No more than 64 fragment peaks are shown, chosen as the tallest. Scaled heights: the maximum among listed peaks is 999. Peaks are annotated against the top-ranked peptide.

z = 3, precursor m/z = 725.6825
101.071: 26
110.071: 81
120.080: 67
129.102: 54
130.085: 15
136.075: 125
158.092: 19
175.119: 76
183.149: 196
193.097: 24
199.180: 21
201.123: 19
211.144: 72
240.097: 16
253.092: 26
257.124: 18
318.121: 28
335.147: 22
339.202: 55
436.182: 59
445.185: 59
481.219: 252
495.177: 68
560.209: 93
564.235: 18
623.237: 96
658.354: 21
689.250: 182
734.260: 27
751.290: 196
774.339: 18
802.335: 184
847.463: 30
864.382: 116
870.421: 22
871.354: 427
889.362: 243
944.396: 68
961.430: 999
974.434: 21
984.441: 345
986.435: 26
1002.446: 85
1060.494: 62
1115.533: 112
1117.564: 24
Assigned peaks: 175.119: y1 +R; 335.147: y2 +C[+57.0215]; 495.177: y3 +C[+57.0215]; 623.237: y4 +Q; 751.290: y5 +Q; 864.382: y6 +L; 961.430: y7 +P; 481.219: y7++; 1060.494: y8 +V; 445.185: b3 +[+57.0215]-YSH; 560.209: b4 +D; 689.250: b5 +E; 802.335: b6 +L; 889.362: b7 +S; 1002.446: b8 +I; 1115.533: b9 +L; 158.092: y1-NH3; 318.121: y2-NH3; 734.260: y5-NH3; 944.396: y7-NH3; 871.354: b7-H2O; 436.182: b7-H2O++; 984.441: b8-H2O; 193.097: a1; 774.339: a6; 183.149: internal-PL-CO; 201.123: internal-LS; 211.144: internal-PL; 253.092: internal-HD; 257.124: internal-QQ; 339.202: internal-PLQ; 101.071: immonium Q; 110.071: immonium H; 136.075: immonium Y
Call: [+57.0215]-YSHDELSILVPLQQC[+57.0215]C[+57.0215]R [0.50]; or YSH[+57.0215]DELSILVPLQQC[+57.0215]C[+57.0215]R [0.15]; or YSHD[+57.0215]ELSILVPLQQC[+57.0215]C[+57.0215]R [0.05]
Same sequence; the site is what is uncertain.

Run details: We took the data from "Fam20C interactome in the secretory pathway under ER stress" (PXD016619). The sample under study is from Homo sapiens. Conditions of this sample: strain: HepG2; material: cells; genotype: FLAG-tagged Fam20C overexpression; extract: anti-FLAG immunoprecipitation, in-gel digest. Enzyme: trypsin. Spectra from Q Exactive, fragmentation method HCD.